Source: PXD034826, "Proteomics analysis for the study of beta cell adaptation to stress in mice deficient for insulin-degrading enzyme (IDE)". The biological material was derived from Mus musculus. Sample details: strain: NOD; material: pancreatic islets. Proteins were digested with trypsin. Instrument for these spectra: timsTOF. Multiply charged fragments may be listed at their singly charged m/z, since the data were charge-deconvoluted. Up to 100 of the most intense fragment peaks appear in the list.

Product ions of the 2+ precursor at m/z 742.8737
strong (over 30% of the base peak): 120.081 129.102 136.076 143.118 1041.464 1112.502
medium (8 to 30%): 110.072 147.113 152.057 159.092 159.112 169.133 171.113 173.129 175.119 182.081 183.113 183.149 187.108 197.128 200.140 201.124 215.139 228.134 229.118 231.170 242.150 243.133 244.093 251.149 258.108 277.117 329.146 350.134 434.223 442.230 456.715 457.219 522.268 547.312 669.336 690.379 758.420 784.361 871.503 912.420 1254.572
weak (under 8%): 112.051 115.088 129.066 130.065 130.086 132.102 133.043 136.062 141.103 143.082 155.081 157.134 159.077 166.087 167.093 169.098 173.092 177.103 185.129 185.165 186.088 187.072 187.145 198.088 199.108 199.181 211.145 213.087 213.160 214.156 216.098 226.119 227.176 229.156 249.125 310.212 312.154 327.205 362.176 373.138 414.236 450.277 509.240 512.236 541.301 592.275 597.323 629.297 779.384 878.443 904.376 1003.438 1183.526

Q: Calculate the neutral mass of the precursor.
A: By the relation M = (m/z − 1.00728) × 2, M is 1483.733 Da.

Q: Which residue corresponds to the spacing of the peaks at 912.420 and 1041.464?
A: Taking the difference yields 129.044, in agreement with glutamate (E), residue mass 129.043.

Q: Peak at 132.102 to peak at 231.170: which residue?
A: The spacing of 99.068 matches valine (V), whose residue mass is 99.068.

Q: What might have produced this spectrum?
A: HIEAAFDQEAAAVL
Reliability: 0.99

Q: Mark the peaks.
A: 110.072 [Imm-H]; 120.081 [Imm-F]; 132.102 [y1]; 213.160 [y2-H2O]; 231.170 [y2]; 242.150 [internal AAV]; 251.149 [b2]; 329.146 [internal QEA]; 373.138 [internal DQE]; 456.715 [b8++]; 512.236 [b9-H2O++]; 522.268 [b5]; 592.275 [b11++]; 669.336 [b6]; 784.361 [b7]; 912.420 [b8]; 1041.464 [b9]; 1112.502 [b10]; 1183.526 [b11]; 1254.572 [b12]

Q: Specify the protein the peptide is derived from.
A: Protein transport protein Sec23B (Sec23b, Q9D662), residues 514 to 527.

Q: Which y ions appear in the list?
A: y1 and y2.

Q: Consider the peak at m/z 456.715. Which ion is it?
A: Assignment for m/z 456.715: b8++, i.e. the first 8 residues (HIEAAFDQ), charge 2+.

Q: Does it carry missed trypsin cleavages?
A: The peptide contains none.